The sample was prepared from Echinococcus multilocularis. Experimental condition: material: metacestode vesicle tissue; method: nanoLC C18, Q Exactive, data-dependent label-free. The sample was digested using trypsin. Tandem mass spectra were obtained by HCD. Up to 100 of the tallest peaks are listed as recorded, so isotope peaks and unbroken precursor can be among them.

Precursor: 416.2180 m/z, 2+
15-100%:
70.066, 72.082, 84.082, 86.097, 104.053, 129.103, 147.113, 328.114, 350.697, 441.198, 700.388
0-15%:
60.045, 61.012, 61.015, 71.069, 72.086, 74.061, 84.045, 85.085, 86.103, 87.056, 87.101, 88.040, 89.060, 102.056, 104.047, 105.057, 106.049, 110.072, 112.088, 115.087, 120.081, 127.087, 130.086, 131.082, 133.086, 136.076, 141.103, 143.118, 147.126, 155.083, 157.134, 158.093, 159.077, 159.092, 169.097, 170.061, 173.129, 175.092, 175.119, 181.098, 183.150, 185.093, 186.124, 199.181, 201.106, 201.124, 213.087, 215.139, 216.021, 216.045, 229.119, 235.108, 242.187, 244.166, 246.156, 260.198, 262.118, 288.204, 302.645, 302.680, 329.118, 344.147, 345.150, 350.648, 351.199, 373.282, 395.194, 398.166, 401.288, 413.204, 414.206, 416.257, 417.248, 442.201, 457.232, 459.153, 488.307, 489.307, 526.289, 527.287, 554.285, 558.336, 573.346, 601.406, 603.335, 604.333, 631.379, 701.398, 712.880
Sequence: MPDDLLK
Confidence in the match: near certain, 99%
Modified residues: none | Chemical formula: C36H62N8O12S | Monoisotopic mass: 830.4208 Da | Intensity explained: 67% | Bond coverage: 6 of 6 | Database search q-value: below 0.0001 | Organism: Echinococcus multilocularis
Marked peaks: 70.066: imm. P, 71.069: imm. P 13C, 84.082: imm. K-NH3, 85.085: imm. K-NH3 13C, 86.097: imm. L/I, 87.101: imm. L/I 13C, 88.040: imm. D, 104.053: imm. M, 105.057: imm. M 13C, 129.103: y1-H2O, 130.086: y1-NH3, 147.113: y1, 185.093: internal PD-CO, 201.106: a2, 201.124: internal DL-CO, 213.087: internal PD, 229.119: internal DL, 242.187: y2-H2O, 260.198: y2, 328.114: internal PDD, 329.118: internal PDD 13C, 344.147: internal DDL, 345.150: internal DDL 13C, 350.697: y6(2+), 351.199: y6(2+) 13C, 373.282: y3, 441.198: internal PDDL, 442.201: internal PDDL 13C, 457.232: internal DDLL, 459.153: b4, 488.307: y4, 489.307: y4 13C, 554.285: internal PDDLL, 603.335: y5, 604.333: y5 13C, 700.388: y6, 701.398: y6 13C